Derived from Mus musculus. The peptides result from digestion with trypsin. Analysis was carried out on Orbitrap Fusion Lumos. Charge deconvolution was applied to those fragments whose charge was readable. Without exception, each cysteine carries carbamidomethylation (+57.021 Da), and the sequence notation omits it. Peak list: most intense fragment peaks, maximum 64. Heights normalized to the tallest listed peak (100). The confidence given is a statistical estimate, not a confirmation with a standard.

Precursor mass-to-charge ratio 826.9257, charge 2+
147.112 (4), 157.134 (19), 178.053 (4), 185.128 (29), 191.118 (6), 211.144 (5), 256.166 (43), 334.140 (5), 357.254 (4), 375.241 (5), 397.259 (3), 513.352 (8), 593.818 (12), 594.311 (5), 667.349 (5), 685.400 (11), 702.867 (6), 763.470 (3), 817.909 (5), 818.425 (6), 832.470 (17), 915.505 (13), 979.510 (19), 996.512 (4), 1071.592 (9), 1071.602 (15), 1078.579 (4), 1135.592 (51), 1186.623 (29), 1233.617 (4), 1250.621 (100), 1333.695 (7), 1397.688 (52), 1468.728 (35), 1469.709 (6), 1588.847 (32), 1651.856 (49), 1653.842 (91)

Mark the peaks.
147.112: y1
357.254: y3
513.352: y4
685.400: y6
832.470: y7
979.510: y8
1078.579: y9
1135.592: y10
1250.621: y11
1397.688: y12
1468.728: y13
185.128: b2
256.166: b3
915.505: y8-CH4SO
1071.592: y10-CH4SO
1186.623: y11-CH4SO
1333.695: y12-CH4SO
157.134: a2
211.144: int PL
334.140: int AFN[Deamidated]

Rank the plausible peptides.
ALAFN[Deamidated]GVM[Oxidation]FGDRPLK (99%)

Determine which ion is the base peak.
Ion: y11. m/z: 1250.621. Corresponds to the last 11 residues (NGVMFGDRPLK), charge 1+.

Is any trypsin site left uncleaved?
The peptide contains none.

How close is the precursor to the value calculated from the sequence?
We calculate m/z 826.9269, so the error is -1.4 ppm.